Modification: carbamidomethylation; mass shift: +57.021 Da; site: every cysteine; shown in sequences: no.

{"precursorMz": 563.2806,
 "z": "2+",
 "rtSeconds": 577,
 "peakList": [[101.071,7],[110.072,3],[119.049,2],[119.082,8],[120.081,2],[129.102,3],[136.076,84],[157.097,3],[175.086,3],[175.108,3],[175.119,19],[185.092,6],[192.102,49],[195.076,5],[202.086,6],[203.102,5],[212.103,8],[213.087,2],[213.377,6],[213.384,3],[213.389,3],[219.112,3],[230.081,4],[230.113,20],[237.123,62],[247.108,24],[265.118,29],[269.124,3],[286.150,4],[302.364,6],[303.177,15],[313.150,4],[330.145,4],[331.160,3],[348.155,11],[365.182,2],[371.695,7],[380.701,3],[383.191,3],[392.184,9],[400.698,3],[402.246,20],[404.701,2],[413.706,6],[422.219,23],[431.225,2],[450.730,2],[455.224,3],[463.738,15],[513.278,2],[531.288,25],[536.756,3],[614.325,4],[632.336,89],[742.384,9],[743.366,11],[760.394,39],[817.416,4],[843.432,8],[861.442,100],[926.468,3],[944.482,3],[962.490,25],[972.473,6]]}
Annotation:
  101.071 immonium Q
  136.076 immonium Y
  175.108 TT-CO internal
  175.119 y1+
  185.092 TT-H2O internal
  203.102 TT internal
  212.103 TQ-H2O internal
  230.113 TQ internal
  237.123 a2+
  247.108 b2-H2O+
  265.118 b2+
  286.150 y2-NH3+
  303.177 y2+
  313.150 TTQ-H2O internal
  331.160 TTQ internal
  348.155 b3-H2O+
  371.695 y6-H2O++
  380.701 y6++
  402.246 y3+
  422.219 y7-H2O++
  431.225 y7++
  513.278 y4-H2O+
  531.288 y4+
  614.325 y5-H2O+
  632.336 y5+
  742.384 y6-H2O+
  743.366 y6-NH3+
  760.394 y6+
  843.432 y7-H2O+
  861.442 y7+
  944.482 y8-H2O+
  962.490 y8+
Possible identities:
1. YTTQTEVQR: 99%
Modified residues: none | Chemical formula: C47H76N14O18 | Backbone bonds with an ion: 8 of 8 | Source protein: DUF58 domain-containing protein (JBJ86_04010, A0AAN5PI40) | Observed mass: 1124.547 Da

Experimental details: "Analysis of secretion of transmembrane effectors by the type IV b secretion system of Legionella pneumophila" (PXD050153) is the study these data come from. The analysed material came from Legionella pneumophila. Peptides were produced with trypsin as the protease. Instrument used: Q Exactive. Fragmentation used: HCD.